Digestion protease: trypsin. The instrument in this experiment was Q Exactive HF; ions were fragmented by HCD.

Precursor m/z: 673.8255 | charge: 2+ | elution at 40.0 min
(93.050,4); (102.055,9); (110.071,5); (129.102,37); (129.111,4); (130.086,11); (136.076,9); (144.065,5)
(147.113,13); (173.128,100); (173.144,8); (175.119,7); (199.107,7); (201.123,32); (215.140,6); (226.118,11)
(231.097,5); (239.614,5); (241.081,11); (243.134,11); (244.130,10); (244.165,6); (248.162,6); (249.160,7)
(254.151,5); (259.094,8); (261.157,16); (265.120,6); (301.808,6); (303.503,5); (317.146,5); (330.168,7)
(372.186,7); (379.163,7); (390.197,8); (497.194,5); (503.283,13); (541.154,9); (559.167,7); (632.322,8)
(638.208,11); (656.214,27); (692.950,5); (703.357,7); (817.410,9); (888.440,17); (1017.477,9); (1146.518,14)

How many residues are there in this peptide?
Residues: 12.

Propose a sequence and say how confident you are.
SLEEANAELENK
Certainty: confident

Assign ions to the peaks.
147.11 y1 | 261.16 y2 | 390.20 y3 | 503.28 y4 | 632.32 y5 | 703.36 y6 | 817.41 y7 | 888.44 y8 | 1017.48 y9 | 1146.52 y10 | 201.12 b2 | 330.17 b3 | 129.10 y1-H2O | 130.09 y1-NH3 | 244.13 y2-NH3 | 372.19 y3-H2O | 173.13 a2 | 215.14 int(LE-CO) | 231.10 int(EE-CO) | 241.08 int(EE-H2O) | 243.13 int(LE) | 259.09 int(EE) | 102.06 imm. E

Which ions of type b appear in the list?
b2 and b3.

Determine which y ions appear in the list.
y1, y2, y3, y4, y5, y6, y7, y8, y9 and y10.